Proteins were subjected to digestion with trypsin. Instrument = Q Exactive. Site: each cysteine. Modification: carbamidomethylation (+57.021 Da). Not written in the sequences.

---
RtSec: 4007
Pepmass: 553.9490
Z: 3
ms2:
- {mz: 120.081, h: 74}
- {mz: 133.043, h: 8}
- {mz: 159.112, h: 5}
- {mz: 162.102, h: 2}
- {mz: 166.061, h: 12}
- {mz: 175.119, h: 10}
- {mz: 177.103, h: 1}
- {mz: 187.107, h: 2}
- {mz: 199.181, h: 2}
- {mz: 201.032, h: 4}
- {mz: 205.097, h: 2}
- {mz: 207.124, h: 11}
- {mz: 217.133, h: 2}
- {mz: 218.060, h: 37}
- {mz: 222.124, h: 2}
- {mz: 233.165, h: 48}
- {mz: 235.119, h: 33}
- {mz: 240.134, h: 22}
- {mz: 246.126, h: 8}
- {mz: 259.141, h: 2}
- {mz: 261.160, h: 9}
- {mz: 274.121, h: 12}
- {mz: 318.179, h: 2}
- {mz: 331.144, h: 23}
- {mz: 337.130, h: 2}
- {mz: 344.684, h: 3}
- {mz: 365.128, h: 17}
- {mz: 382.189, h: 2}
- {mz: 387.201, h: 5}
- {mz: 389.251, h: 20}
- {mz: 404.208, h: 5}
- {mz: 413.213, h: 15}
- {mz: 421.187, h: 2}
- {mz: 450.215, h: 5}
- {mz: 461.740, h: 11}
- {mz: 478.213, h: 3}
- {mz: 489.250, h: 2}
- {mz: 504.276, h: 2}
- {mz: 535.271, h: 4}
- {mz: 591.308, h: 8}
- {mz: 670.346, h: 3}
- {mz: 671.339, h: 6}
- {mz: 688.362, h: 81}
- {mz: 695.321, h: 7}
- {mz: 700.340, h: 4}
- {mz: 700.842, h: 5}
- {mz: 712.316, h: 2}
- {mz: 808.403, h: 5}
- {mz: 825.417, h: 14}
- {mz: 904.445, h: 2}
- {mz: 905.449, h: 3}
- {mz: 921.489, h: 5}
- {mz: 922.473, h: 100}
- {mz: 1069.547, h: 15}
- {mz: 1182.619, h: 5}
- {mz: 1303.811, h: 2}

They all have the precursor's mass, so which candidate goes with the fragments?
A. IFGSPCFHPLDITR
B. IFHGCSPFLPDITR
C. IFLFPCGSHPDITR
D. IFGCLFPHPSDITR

D, i.e. IFGCLFPHPSDITR.

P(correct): 0.99
Peaks accounted for: 175.119 -> y(1)+, 389.251 -> y(3)+, 504.276 -> y(4)+, 688.362 -> y(6)+, 344.684 -> y(6)++, 825.417 -> y(7)+, 413.213 -> y(7)++, 922.473 -> y(8)+, 461.740 -> y(8)++, 1182.619 -> y(10)+, 700.340 -> y(12)++, 261.160 -> b(2)+, 318.179 -> b(3)+, 478.213 -> b(4)+, 535.271 -> b(9)++, 259.141 -> y(2)-NH3+, 670.346 -> y(6)-H2O+, 671.339 -> y(6)-NH3+, 808.403 -> y(7)-NH3+, 404.208 -> y(7)-H2O++, 905.449 -> y(8)-NH3+, 233.165 -> a(2)+, 450.215 -> a(4)+, 177.103 -> int FG-CO, 205.097 -> int FG, 207.124 -> int PH-CO, 218.060 -> int GC, 235.119 -> int PH, 246.126 -> int CL-CO, 274.121 -> int CL, 331.144 -> int GCL, 365.128 -> int FGC, 382.189 -> int FPH, 421.187 -> int CLF, 120.081 -> imm. F, 133.043 -> imm. C(cam), 700.842 -> y(12)++ isotope